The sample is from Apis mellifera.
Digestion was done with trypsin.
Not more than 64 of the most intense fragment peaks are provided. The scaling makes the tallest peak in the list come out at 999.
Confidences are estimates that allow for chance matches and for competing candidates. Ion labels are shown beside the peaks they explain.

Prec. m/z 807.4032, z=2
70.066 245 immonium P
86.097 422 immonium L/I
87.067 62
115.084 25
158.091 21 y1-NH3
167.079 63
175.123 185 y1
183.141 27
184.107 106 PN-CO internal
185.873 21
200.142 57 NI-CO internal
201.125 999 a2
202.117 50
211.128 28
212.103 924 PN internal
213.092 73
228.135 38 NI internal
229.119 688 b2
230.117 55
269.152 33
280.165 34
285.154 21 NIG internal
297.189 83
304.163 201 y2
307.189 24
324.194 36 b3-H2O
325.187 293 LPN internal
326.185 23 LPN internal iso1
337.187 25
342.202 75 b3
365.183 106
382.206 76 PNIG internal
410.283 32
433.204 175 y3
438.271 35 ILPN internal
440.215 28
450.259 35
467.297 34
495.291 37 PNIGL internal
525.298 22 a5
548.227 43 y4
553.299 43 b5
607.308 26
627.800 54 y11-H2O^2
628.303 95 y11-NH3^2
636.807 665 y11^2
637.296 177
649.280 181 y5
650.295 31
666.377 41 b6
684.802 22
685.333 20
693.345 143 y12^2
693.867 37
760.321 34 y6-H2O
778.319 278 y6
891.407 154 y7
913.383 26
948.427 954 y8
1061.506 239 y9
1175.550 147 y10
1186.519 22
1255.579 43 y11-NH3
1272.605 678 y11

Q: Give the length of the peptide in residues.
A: Residues: 14.

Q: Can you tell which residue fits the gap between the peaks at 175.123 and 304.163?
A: A difference of 129.040 is observed; it matches glutamate (E), residue mass 129.043.

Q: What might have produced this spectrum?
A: DILPNIGLETDEER
Est. probability: 0.99